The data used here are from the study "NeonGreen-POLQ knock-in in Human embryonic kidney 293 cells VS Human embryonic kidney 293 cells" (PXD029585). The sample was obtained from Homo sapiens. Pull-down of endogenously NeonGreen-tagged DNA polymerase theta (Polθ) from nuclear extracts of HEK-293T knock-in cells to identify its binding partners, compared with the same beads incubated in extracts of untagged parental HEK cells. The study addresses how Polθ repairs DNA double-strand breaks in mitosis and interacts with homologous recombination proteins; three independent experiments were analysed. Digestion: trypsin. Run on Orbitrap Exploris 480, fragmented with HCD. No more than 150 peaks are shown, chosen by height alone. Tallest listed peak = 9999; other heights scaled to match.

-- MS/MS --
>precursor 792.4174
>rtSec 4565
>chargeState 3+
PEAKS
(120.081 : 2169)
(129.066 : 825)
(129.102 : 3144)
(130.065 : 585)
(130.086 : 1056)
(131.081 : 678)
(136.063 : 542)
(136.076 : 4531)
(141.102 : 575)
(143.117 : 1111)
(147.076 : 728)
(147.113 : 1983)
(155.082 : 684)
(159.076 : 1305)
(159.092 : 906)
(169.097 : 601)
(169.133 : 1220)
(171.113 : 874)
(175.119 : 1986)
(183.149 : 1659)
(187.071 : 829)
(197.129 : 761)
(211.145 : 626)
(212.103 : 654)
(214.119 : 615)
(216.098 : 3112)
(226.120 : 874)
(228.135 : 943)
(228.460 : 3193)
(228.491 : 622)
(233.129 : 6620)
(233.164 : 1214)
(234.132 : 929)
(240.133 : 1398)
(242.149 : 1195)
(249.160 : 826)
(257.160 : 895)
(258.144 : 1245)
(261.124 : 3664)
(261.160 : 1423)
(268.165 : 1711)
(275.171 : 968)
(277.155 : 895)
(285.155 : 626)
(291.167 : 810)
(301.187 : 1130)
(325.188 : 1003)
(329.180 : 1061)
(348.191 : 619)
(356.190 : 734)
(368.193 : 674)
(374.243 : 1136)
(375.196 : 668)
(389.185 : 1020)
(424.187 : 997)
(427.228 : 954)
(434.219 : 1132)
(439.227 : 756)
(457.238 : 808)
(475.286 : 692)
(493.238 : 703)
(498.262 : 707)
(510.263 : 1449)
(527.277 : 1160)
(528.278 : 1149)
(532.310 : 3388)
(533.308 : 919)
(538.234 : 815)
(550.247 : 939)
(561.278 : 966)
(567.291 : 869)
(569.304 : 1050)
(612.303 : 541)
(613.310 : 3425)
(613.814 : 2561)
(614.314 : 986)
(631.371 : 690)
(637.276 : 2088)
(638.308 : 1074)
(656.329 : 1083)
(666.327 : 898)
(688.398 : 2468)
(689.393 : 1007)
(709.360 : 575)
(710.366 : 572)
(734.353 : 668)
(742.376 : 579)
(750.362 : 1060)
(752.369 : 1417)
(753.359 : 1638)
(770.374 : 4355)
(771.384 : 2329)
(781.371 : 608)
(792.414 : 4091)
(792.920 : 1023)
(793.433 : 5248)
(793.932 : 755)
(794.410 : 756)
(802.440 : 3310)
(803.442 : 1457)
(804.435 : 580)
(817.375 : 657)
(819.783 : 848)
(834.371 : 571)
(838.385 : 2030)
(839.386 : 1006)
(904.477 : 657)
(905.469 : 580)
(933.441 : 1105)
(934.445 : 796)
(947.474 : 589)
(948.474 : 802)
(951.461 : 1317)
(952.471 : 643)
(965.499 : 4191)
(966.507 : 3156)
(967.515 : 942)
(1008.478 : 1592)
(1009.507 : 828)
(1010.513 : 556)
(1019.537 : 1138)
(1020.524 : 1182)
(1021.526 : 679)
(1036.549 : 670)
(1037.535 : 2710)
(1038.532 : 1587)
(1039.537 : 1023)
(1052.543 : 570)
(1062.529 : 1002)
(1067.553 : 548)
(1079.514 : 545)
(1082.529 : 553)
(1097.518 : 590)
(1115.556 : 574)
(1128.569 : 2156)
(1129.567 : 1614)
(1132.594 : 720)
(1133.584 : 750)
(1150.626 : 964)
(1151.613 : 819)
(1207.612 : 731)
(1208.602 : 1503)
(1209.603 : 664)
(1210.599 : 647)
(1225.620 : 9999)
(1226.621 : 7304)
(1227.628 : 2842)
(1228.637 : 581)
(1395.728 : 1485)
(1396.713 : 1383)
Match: SAGLGAAGANPLGLPYYNGVGTVQK (99%)
Mods: none
Elemental formula: C106H167N29O33
Calculated mass: 2374.2281 Da
Precursor mass error: +1.0 ppm
Explained intensity: 64%
Cleavages seen: 19 of 24
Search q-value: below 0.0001
From protein: LIM/homeobox protein Lhx2 (LHX2, P50458)
Species: Homo sapiens
Precursor neutral mass: 2374.230 Da
Stretches of unproven order: S1-A2, G5-A6, A7-A9, P11-L12
Annotated peaks: 147.113 = y1+, 275.171 = y2+, 374.243 = y3+, 475.286 = y4+, 532.310 = y5+, 631.371 = y6+, 688.398 = y7+, 802.440 = y8+, 965.499 = y9+, 1128.569 = y10+, 1225.620 = y11+, 613.310 = y11++, 1395.728 = y13+, 159.076 = b2+, 216.098 = b3+, 329.180 = b4+, 457.238 = b6+, 656.329 = b9+, 770.374 = b10+, 1037.535 = b13+, 1150.626 = b14+, 129.102 = y1-H2O+, 130.086 = y1-NH3+, 257.160 = y2-H2O+, 258.144 = y2-NH3+, 948.474 = y9-NH3+, 1207.612 = y11-H2O+, 1208.602 = y11-NH3+, 368.193 = b5-H2O+, 439.227 = b6-H2O+, 510.263 = b7-H2O+, 567.291 = b8-H2O+, 752.369 = b10-H2O+, 753.359 = b10-NH3+, 1019.537 = b13-H2O+, 1020.524 = b13-NH3+, 1132.594 = b14-H2O+, 1133.584 = b14-NH3+, 131.081 = a2+, 301.187 = a4+, 792.414 = precursor+++, 129.066 = int(AG), 143.117 = int(GL-CO), 171.113 = int(GL), 183.149 = int(PL-CO), 211.145 = int(PL), 212.103 = int(NP), 214.119 = int(GVG), 228.135 = int(VQ), 233.129 = int(PY-CO), 242.149 = int(AGL), 261.124 = int(PY), 268.165 = int(PLG), 325.188 = int(NPL), 424.187 = int(PYY), 136.076 = immonium Y, 234.132 = int(PY-CO) iso1, 533.308 = y5+ iso1, 613.814 = y11++ iso1, 614.314 = y11++ iso2, 771.384 = b10+ iso1, 803.442 = y8+ iso1, 966.507 = y9+ iso1, 967.515 = y9+ iso2, 1021.526 = b13-NH3+ iso1, 1038.532 = b13+ iso1, 1039.537 = b13+ iso2, 1129.567 = y10+ iso1, 1209.603 = y11-NH3+ iso1, 1210.599 = y11-NH3+ iso2, 1226.621 = y11+ iso1, 1227.628 = y11+ iso2, 1228.637 = y11+ iso3